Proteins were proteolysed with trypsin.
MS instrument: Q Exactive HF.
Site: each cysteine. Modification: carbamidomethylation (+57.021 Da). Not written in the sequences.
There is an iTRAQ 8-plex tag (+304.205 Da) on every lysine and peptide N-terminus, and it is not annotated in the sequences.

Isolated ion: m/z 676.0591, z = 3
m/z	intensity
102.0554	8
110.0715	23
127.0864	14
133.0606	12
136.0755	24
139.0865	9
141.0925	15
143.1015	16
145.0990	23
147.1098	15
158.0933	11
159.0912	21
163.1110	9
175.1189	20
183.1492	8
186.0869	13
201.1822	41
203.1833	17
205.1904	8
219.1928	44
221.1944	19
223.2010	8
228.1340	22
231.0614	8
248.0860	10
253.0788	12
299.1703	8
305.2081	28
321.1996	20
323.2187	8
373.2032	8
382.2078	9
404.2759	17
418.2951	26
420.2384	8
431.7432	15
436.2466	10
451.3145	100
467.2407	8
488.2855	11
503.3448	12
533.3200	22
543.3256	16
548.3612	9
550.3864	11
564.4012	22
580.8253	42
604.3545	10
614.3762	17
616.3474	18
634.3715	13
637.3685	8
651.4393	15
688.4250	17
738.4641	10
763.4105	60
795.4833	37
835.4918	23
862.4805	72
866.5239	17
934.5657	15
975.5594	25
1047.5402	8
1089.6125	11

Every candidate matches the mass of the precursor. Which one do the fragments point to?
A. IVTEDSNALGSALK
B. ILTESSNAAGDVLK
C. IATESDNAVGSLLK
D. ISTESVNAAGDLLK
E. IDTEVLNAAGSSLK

The peptide is IDTEVLNAAGSSLK (E). Matched b and y ions stand at 4 for A, 3 for B, 3 for C, 3 for D and 13 for E.

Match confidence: almost certain
Marked peaks: 102.0554 (imm. E) | 299.1703 (int. LNA) | 418.2951 (b1) | 451.3145 (y1) | 533.3200 (b2) | 564.4012 (y2) | 634.3715 (b3) | 651.4393 (y3) | 738.4641 (y4) | 763.4105 (b4) | 795.4833 (y5) | 862.4805 (b5) | 866.5239 (y6) | 975.5594 (b6) | 1089.6125 (b7)